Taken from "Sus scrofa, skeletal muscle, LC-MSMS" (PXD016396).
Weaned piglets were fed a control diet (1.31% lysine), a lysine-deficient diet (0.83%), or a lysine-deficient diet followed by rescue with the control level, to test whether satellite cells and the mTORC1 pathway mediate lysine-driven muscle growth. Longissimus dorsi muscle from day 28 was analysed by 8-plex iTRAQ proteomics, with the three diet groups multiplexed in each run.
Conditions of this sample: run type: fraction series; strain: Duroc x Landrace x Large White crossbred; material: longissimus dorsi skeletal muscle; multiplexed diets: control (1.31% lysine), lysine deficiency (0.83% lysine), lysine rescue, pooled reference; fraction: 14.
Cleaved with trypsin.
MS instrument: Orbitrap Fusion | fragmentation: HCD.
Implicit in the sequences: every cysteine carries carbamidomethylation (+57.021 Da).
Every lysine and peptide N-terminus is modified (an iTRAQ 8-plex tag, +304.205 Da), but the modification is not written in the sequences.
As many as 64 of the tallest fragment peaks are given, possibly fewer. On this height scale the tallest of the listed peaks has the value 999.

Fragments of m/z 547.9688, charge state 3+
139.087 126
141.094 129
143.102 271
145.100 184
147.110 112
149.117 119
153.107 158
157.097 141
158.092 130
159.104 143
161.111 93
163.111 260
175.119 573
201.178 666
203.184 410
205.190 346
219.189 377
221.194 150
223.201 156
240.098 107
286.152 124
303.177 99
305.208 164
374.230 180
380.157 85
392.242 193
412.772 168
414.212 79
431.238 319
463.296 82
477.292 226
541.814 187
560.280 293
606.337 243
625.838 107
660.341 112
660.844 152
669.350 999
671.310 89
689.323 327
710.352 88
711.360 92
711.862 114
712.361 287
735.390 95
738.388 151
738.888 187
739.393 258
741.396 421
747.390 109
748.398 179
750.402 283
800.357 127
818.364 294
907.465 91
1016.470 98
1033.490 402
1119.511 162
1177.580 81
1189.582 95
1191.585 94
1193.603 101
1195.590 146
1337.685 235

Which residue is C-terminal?
The residue is arginine (R).

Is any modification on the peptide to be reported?
The answer is no.

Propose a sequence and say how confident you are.
SKEEEQQR
Reliability: almost certain

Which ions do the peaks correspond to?
175.119: y1
303.177: y2
431.238: y3
560.280: y4
689.323: y5
818.364: y6
625.838: y7 2+
392.242: b1
412.772: b2 2+
477.292: b3 2+
541.814: b4 2+
606.337: b5 2+
158.092: y1-NH3
286.152: y2-NH3
414.212: y3-NH3
671.310: y5-H2O
800.357: y6-H2O

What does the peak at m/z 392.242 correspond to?
What appears at m/z 392.242 is b1, namely the first residue (S), charge 1+.

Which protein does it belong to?
Myosin-2 (MYH2, Q9TV63), residues 1265 to 1272 (other genes whose proteins hold it: 2).